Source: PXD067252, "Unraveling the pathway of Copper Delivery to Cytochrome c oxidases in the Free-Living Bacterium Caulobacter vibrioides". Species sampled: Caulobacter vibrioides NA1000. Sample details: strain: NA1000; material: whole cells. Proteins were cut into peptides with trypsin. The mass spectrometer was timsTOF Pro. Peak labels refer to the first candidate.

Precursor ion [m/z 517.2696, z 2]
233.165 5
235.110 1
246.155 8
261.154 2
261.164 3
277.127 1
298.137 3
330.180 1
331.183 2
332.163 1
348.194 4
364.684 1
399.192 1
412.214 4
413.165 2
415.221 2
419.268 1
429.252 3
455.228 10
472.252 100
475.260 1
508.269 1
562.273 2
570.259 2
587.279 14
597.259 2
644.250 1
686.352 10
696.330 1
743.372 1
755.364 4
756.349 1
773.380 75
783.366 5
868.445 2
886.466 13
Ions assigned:
y2 +AR: 246.155
y4 +PE: 472.252
y5 +D: 587.279
y6 +V: 686.352
y7 +S: 773.380
y8 +L: 886.466
b2 +FL: 261.164
b3 +S: 348.194
y4-NH3: 455.228
y5-NH3: 570.259
y7-H2O: 755.364
y7-NH3: 756.349
y8-H2O: 868.445
b3-H2O: 330.180
b4-H2O: 429.252
a2: 233.165
parent-H2O^2: 508.269
int DPEA: 413.165
int LSVD: 415.221
What it could be:
1. FLSVDPEAR [confident]
Modifications: none
Molecular formula: C46H72N12O15
Calculated monoisotopic mass: 1032.5240 Da
Precursor mass error: +0.6 ppm
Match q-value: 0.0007
Protein match: Methionine adenosyltransferase (metK, A0A0H3C5U2)
Protein positions: 33-41
Organism: Caulobacter vibrioides
Neutral mass: 1032.525 Da